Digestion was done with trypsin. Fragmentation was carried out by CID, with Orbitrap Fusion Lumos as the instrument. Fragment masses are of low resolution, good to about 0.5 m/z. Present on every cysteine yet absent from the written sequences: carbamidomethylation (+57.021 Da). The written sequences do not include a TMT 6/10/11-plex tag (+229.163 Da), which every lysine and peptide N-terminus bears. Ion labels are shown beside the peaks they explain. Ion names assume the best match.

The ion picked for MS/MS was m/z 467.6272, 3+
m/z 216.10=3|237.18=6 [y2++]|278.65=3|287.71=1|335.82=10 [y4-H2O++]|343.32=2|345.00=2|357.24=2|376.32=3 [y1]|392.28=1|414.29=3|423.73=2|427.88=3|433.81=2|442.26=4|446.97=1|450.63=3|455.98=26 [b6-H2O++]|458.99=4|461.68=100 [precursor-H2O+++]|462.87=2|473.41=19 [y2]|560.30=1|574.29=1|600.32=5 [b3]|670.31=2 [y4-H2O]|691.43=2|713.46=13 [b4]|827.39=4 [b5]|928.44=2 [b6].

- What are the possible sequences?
  LAWINTPK
Confidence in the match: 99%
Not ruled out: none

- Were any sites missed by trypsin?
  Zero missed sites.